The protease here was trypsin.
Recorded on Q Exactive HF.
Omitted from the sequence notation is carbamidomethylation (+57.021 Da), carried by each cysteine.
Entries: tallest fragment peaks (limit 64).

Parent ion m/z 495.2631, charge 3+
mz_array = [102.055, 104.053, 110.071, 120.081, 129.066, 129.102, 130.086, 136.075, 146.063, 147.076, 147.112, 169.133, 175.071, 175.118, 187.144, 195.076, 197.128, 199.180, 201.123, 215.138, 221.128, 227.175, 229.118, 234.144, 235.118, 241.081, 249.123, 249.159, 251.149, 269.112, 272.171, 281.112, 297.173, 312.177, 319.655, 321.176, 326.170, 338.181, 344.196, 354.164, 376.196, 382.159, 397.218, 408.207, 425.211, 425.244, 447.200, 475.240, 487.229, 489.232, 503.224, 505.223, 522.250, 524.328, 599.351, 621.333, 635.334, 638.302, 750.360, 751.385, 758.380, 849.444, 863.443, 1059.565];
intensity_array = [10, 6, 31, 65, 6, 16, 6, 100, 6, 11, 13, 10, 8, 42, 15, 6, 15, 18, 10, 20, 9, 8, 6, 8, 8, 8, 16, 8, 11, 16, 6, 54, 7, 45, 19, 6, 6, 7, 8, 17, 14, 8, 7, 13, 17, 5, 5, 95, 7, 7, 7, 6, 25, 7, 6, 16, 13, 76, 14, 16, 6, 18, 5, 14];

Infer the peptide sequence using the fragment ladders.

The precursor has m/z 495.2631 and charge 3+, which gives a neutral mass of 1482.767 Da.

y ions: C-terminus first, starting mass water plus a proton (19.018):
y1 147.112: +128.094 = K
y2 234.144: +87.032 = S
y3 321.176: +87.032 = S
y4 408.207: +87.031 = S
y5 522.250: +114.043 = N
y6 635.334: +113.084 = L/I
y7 750.360: +115.026 = D
y8 863.443: +113.083 = L/I
y10 1059.565: +196.122 = tentatively P + V, order unknown
Last y -> MH+ (whole peptide): 424.21 = a stretch of undetermined residues

b ladder, starting at 1.007 for a proton, read from the N-terminus:
b2 175.071: +174.064 = possibly S + S
b4 425.211: +250.140 = tentatively H + L/I, order unknown
b6 621.333: +196.122 = tentatively P + V, order unknown
b8 849.444: +228.111 = tentatively D + L/I, or E + V, or M + P, order unknown

Reading, N- to C-terminus: <174.064><250.140><196.122>LDLNSSSK (unresolved stretches are given as masses). L stands for leucine or isoleucine, which have the same mass.

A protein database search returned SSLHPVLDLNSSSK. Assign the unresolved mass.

174.064: SS, 174.064 by calculation
250.140: LH, 250.143 by calculation
196.122: PV, 196.121 by calculation
Peptide mass: 1482.768 Da (calculated).

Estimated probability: 0.99
Ions assigned:
imm H	110.071
y1-18	129.102
y1-17	130.086
a2	147.076
y1	147.112
b2	175.071
y2	234.144
y3	321.176
internal-SLH	338.181
a4	397.218
y4	408.207
b4	425.211
y5-17	505.223
y5	522.250
b6	621.333
y6	635.334
y7	750.360
b8	849.444
y8	863.443
y10	1059.565